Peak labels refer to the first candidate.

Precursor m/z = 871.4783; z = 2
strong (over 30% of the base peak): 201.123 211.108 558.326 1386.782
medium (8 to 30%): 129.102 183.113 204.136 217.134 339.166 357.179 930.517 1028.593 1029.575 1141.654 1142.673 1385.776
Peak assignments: 204.14: y2 | 558.33: y5 | 1028.59: y10 | 1141.65: y11 | 1385.78: y13 | 357.18: b3 | 129.10: y1-H2O | 211.11: b2-H2O | 339.17: b3-H2O | 201.12: a2
Top candidate: EVQPFLVANSVPEKGK
Estimated probability: 0.90
PTMs: none; Chemical formula: C79H128N20O24; Monoisotopic mass: 1740.9410 Da; Mass error: +0.6 ppm; Intensity explained: 62%; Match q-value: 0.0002; Order taken from the database: E1-Q3, P4-F5, V7-V11, P12-K14, G15-K16

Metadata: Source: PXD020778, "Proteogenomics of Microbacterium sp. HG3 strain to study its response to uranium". Biological source: Microbacterium sp. The digesting enzyme was trypsin. Data acquired on Q Exactive HF.